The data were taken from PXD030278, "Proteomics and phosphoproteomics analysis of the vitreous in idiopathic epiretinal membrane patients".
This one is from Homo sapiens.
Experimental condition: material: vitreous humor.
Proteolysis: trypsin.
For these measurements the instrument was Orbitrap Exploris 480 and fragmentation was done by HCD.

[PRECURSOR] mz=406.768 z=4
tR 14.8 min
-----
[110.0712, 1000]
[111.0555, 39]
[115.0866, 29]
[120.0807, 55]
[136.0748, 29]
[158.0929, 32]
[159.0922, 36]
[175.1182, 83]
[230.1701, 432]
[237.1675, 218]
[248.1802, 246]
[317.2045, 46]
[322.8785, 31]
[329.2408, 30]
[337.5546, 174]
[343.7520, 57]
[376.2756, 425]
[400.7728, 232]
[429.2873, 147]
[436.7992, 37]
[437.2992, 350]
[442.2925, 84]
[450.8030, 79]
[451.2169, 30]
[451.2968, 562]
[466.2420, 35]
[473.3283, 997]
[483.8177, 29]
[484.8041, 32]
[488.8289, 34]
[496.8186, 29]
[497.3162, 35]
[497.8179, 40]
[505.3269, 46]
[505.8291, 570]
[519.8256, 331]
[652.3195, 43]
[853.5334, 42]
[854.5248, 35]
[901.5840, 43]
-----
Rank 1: [TMT6plex]-VK[TMT6plex]NTHIPK[TMT6plex]
How sure: near certain
Mods: a TMT 6/10/11-plex tag on the N-terminus, a TMT 6/10/11-plex tag on K2 and a TMT 6/10/11-plex tag on K8
Elemental formula: C66[13C]12H133N16[15N]3O17
Theoretical neutral mass: 1623.0440 Da
Intensity explained: 65%
Cleavages seen: 7 of 7
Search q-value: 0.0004
Protein match: Inactive serine protease 35 (PRSS35, Q8N3Z0)
Protein's organism: Homo sapiens
Neutral mass: 1623.043 Da
Order not shown by the fragments: none
Fragment assignments: 110.0712 Imm-H; 230.1701 whole tag; 237.1675 y2 2+; 329.2408 b1; 343.7520 b2 2+; 376.2756 y1; 400.7728 b3 2+; 442.2925 b4-H2O 2+; 451.2968 b4 2+; 466.2420 internal NTHI; 473.3283 y2; 519.8256 b5 2+; 901.5840 b4